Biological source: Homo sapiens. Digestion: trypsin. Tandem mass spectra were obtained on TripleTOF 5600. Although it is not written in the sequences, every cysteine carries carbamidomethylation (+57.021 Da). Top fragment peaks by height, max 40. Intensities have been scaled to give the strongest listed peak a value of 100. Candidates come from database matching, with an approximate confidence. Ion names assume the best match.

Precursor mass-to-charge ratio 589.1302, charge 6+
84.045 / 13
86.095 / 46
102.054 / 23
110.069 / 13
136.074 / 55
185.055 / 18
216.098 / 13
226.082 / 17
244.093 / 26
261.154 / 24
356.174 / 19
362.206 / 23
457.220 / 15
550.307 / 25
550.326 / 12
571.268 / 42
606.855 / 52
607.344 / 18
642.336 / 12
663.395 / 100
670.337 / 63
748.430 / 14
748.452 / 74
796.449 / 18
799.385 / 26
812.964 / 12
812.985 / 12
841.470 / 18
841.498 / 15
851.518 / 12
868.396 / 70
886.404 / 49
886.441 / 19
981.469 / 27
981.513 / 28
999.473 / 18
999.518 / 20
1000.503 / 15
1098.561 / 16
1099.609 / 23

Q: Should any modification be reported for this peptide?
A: None.

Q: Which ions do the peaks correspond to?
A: 261.154 -> y2, 362.206 -> y3, 796.449 -> y7, 1099.609 -> y9, 550.307 -> y9²⁺, 606.855 -> y10²⁺, 663.395 -> y11²⁺, 748.430 -> y13²⁺, 812.964 -> y14²⁺, 841.470 -> y15²⁺, 356.174 -> b3, 457.220 -> b4, 571.268 -> b5, 670.337 -> b6, 799.385 -> b7, 886.404 -> b8, 999.473 -> b9, 1098.561 -> b10, 868.396 -> b8-H2O, 981.469 -> b9-H2O, 642.336 -> a6, 216.098 -> int(TN), 226.082 -> int(NE-H2O), 244.093 -> int(NE), 84.045 -> immonium E-H2O, 86.095 -> immonium L/I, 110.069 -> immonium H, 136.074 -> immonium Y

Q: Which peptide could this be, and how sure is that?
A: FAHTNVESLVNEYDDNGEGIILFRPSHLTNK, 99%

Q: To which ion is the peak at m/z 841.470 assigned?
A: m/z 841.470 is due to y15²⁺, that is, the last 15 residues (GEGIILFRPSHLTNK), charge 2+.